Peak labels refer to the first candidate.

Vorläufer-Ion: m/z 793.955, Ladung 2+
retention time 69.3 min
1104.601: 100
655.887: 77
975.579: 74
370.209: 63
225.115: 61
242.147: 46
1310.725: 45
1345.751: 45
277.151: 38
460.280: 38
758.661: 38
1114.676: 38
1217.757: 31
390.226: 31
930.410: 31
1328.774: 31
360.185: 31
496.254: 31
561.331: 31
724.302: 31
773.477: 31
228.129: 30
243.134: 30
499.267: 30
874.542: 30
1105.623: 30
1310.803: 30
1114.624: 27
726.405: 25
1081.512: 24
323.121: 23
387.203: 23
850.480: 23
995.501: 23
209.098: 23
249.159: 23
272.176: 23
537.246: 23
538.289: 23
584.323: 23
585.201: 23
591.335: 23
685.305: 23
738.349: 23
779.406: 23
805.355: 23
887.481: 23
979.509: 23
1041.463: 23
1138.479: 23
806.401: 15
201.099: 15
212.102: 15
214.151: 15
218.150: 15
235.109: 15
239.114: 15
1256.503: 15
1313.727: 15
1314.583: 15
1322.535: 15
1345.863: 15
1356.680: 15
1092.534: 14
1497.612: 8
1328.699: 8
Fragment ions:
  218.15 y2
  460.28 y4
  773.48 y7
  975.58 y9
  1104.60 y10
  1345.75 y12
  242.15 b2
  370.21 b3
  214.15 a2
ID: IQQIETTLSILEAK - very strong, 99%
Mods: none | Chemical formula: C70H123N17O24 | Explained intensity: 23% | Neutral mass: 1585.895 Da | Residues the ladder does not order: I1-Q2, L8-I10, L11-E12, A13-K14

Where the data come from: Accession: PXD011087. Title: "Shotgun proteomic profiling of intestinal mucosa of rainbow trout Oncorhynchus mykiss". Derived from Oncorhynchus mykiss. For digestion, trypsin was used. MS instrument: TripleTOF 5600.